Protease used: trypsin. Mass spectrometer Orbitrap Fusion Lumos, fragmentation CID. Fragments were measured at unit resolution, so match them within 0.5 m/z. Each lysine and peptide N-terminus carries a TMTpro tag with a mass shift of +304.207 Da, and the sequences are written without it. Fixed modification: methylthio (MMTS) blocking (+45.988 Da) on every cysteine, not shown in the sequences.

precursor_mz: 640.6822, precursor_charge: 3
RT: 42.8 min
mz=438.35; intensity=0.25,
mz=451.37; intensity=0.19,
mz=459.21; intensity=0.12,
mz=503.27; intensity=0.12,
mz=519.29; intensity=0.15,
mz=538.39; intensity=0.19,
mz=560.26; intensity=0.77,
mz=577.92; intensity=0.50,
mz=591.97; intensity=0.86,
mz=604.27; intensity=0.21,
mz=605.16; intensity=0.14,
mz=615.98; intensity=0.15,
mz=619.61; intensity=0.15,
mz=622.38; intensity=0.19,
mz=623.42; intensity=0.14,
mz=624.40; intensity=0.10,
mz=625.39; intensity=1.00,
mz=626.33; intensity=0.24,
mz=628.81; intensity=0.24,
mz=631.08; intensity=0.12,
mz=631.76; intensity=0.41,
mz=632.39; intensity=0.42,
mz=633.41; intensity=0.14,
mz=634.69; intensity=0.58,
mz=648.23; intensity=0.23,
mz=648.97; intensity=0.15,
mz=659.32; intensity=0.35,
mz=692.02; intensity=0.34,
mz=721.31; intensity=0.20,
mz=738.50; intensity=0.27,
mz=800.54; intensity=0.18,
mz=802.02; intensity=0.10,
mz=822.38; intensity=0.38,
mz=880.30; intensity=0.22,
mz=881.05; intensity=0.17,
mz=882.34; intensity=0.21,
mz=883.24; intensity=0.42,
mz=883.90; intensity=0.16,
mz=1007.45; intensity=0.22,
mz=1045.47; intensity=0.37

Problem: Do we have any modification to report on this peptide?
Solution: Negative.

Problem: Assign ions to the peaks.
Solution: 451.37 is y1, 538.39 is y2, 625.39 is y3, 738.50 is y4, 438.35 is y5²⁺, 519.29 is b2, 1045.47 is b7, 591.97 is b8²⁺, 648.23 is b9²⁺, 692.02 is b10²⁺, 634.69 is precursor-H2O³⁺, 626.33 is y3 iso1

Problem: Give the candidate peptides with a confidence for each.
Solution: VDNPEADHLSSK (99%)

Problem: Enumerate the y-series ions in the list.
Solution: y1, y2, y3, y4 and y5.

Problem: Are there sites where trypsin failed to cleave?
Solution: Zero.

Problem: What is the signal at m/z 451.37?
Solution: The annotation at m/z 451.37 is y1, which stands for the last residue (K), charge 1+.